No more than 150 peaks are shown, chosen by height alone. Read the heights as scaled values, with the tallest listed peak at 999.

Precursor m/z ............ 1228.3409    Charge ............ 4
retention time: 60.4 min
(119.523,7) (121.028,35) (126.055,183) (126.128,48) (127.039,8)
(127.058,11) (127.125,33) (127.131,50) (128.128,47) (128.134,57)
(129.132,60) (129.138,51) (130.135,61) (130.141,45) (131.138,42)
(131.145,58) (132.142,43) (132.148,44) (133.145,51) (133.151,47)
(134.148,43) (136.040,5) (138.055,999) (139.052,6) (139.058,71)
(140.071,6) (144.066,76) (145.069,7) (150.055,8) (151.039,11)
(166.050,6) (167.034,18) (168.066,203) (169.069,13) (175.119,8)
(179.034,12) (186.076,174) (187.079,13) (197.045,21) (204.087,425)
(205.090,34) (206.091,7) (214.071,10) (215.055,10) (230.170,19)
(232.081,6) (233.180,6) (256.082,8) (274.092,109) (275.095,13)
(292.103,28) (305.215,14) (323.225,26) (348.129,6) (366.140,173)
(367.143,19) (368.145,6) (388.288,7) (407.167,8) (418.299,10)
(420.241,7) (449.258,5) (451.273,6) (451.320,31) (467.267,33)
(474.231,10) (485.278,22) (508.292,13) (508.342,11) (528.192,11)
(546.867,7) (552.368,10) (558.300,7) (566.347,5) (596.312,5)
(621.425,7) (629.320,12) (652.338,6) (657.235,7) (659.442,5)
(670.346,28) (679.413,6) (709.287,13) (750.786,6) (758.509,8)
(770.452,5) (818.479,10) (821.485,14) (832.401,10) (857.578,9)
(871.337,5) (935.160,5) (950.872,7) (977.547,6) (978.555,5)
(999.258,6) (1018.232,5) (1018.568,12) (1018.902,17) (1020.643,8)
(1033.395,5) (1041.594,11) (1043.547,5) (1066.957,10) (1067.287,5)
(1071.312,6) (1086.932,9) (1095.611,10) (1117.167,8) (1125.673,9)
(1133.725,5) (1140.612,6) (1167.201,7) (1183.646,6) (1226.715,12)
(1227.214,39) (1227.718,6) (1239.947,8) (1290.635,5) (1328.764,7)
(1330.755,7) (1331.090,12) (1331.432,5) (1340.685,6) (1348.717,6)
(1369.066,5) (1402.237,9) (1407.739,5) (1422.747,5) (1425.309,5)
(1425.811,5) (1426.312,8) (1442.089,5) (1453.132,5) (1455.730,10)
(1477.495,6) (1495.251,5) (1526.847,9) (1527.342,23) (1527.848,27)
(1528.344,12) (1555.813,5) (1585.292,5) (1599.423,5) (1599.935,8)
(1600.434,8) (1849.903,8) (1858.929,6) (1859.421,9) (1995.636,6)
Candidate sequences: unknown

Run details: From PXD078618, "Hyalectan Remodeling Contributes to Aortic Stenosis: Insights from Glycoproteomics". The sample analysed here came from Homo sapiens. Sample conditions: material: aortic valve leaflet; extract: guanidine HCl extract, glycopeptide enriched (HILIC-Z); multiplexed groups: control valve, noncalcified and calcified regions of diseased valve, pooled reference. Proteins were cut into peptides with trypsin. The fragmentation method was HCD, and the measurements were made on Orbitrap Ascend.